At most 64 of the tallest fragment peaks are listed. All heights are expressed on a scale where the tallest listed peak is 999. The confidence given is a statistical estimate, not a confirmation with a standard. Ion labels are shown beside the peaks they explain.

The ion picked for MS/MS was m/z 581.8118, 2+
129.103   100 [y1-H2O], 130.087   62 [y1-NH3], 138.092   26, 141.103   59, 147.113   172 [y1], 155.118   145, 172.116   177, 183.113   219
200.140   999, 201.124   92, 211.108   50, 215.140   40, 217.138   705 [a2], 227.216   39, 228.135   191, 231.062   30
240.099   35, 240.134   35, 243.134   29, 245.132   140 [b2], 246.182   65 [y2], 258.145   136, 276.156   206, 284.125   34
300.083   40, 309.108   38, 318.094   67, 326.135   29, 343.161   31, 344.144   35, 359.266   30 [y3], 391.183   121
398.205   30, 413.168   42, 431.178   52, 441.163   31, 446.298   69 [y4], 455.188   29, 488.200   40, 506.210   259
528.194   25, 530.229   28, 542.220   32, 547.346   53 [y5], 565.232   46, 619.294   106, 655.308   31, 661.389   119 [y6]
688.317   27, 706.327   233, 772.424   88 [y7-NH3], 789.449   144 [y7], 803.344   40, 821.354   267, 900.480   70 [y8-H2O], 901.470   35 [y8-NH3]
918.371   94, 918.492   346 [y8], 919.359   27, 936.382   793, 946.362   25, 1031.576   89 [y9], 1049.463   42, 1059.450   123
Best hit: MLEQNTSIVK (very high)
Modifications: none; Elemental formula: C49H87N13O17S; Mass error: +2.3 ppm
Looks chimeric with: NLDDSIDDEK (2+), giving b2 228.135, y2 276.156, b3 343.161, y3 391.183, y4 506.210, y5 619.294, y6 706.327, y7 821.354, y8 936.382, y9 1049.463

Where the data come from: The sample was taken from Danio rerio. Anti-GFP agarose immunoprecipitation from oocyte or embryo lysates, on-bead tryptic digestion; nanoLC (PepMap C18, 120 min gradient) on Orbitrap Exploris 480 or Orbitrap Eclipse with FAIMS, data-dependent acquisition. The protein sample was treated with trypsin for digestion. Fragmentation | HCD.